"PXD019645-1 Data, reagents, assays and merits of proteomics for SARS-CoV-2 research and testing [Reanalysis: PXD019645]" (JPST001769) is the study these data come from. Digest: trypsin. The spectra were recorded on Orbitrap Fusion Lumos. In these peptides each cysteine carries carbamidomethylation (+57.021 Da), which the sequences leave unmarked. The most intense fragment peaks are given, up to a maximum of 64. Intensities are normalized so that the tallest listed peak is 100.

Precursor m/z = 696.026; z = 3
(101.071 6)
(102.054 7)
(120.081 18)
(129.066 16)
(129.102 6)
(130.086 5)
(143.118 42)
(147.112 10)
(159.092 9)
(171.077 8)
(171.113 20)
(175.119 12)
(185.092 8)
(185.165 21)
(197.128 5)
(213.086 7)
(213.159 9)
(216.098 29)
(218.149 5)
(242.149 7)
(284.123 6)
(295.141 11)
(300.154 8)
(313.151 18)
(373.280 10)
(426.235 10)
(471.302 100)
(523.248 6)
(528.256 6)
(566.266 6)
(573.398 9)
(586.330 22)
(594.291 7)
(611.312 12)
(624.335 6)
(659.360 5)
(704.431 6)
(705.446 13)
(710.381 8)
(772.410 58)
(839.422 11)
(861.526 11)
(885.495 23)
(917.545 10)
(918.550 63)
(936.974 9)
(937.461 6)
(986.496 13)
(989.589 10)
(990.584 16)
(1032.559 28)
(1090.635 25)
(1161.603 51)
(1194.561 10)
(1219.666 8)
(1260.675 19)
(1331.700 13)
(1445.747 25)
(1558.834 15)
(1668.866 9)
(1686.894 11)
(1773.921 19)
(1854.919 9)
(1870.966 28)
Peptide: TNPSQLNAVEFLWDPAKR (confidence 0.99)
Formula: C94H144N26O28
Calculated mass: 2085.0643 Da
Explained intensity: 64%
Cleavages seen: 14 of 17
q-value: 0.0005
Measured neutral mass: 2085.056 Da
Peak annotations:
(101.071 6) immonium Q
(102.054 7) immonium E
(120.081 18) immonium F
(129.066 16) ?
(129.102 6) ?
(130.086 5) ?
(143.118 42) AV-CO internal
(147.112 10) ?
(159.092 9) immonium W
(171.077 8) ?
(171.113 20) AV internal
(175.119 12) y1
(185.092 8) PS internal
(185.165 21) ?
(197.128 5) ?
(213.086 7) DP internal
(213.159 9) ?
(216.098 29) b2
(218.149 5) ?
(242.149 7) QL internal
(284.123 6) DPA internal
(295.141 11) b3-H2O
(300.154 8) AVE internal
(313.151 18) b3
(373.280 10) ?
(426.235 10) PSQL internal
(471.302 100) y4
(523.248 6) ?
(528.256 6) ?
(566.266 6) ?
(573.398 9) ?
(586.330 22) y5
(594.291 7) ?
(611.312 12) PSQLNA internal
(624.335 6) y16^3
(659.360 5) ?
(704.431 6) ?
(705.446 13) ?
(710.381 8) ?
(772.410 58) y6
(839.422 11) ?
(861.526 11) ?
(885.495 23) y7
(917.545 10) ?
(918.550 63) ?
(936.974 9) ?
(937.461 6) ?
(986.496 13) ?
(989.589 10) ?
(990.584 16) ?
(1032.559 28) y8
(1090.635 25) ?
(1161.603 51) y9
(1194.561 10) ?
(1219.666 8) ?
(1260.675 19) y10
(1331.700 13) y11
(1445.747 25) y12
(1558.834 15) y13
(1668.866 9) y14-H2O
(1686.894 11) y14
(1773.921 19) y15
(1854.919 9) ?
(1870.966 28) y16